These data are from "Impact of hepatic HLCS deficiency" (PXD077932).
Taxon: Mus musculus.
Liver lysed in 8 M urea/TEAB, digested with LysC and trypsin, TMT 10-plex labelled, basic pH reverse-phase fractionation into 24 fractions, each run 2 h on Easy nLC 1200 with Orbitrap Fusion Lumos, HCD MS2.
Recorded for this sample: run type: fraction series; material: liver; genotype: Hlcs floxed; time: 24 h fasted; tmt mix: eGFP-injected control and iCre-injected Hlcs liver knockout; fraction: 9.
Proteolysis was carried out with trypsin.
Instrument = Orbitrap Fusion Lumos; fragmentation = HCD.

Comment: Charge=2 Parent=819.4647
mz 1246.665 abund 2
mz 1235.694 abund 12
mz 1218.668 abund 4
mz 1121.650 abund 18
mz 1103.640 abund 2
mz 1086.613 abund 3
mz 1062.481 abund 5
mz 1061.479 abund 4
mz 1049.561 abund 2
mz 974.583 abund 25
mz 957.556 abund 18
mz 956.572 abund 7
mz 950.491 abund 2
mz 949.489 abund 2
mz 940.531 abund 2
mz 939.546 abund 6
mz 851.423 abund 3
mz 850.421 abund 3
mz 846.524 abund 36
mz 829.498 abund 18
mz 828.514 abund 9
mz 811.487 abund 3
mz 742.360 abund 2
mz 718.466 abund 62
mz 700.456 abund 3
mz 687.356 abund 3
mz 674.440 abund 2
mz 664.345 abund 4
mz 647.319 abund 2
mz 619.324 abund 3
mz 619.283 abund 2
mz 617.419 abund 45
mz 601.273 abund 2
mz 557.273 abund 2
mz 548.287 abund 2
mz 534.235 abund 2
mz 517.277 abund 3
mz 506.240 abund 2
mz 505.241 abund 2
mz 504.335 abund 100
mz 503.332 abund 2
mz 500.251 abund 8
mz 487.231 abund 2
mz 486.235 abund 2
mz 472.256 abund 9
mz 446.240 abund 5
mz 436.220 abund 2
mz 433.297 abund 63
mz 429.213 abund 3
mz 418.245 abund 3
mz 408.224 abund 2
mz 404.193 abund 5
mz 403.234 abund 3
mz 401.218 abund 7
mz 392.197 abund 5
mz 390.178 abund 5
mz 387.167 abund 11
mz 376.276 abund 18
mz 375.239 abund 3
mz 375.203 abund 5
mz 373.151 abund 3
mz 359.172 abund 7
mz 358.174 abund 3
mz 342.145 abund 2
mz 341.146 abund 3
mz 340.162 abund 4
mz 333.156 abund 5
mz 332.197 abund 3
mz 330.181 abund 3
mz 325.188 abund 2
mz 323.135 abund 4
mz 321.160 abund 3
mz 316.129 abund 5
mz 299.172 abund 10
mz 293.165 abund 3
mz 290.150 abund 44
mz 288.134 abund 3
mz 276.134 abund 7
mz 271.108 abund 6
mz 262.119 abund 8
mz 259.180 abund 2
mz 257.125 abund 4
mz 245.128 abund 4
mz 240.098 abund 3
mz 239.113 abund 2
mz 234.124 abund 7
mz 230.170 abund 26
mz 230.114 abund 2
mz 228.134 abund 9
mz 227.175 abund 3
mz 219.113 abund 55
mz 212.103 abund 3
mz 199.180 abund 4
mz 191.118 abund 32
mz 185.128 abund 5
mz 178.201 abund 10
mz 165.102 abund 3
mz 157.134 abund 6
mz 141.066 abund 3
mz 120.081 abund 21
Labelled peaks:
* 120.081 = imm. F
* 157.134 = internal AL-CO
* 185.128 = internal AL
* 191.118 = a2
* 212.103 = internal QT-H2O
* 219.113 = b2
* 228.134 = internal LN
* 230.114 = internal QT
* 230.170 = tag ion
* 234.124 = internal NF-CO
* 257.125 = internal QQ
* 262.119 = internal NF
* 276.134 = internal FQ
* 290.150 = b3
* 299.172 = internal ALN
* 332.197 = internal FAL
* 340.162 = internal QQT-H2O
* 358.174 = internal QQT
* 375.203 = internal LNF
* 375.239 = a4
* 376.276 = y1
* 390.178 = internal NFQ
* 403.234 = b4
* 404.193 = internal FQQ
* 433.297 = y2
* 446.240 = internal FALN
* 500.251 = b5-NH3
* 504.335 = y3
* 505.241 = internal FQQT
* 517.277 = b5
* 617.419 = y4
* 647.319 = b6-NH3
* 664.345 = b6
* 700.456 = y5-H2O
* 718.466 = y5
* 828.514 = y6-H2O
* 829.498 = y6-NH3
* 846.524 = y6
* 956.572 = y7-H2O
* 957.556 = y7-NH3
* 974.583 = y7
* 1103.640 = y8-H2O
* 1121.650 = y8
* 1218.668 = y9-NH3
* 1235.694 = y9
Proposed peptides:
#1 AFALNFQQTIAGK(tmt) - 0.99
Modifications: a TMT 6/10/11-plex tag on K13
Monoisotopic mass: 1636.9140 Da
Precursor error: +0.5 ppm
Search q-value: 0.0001
Protein's organism: Mus musculus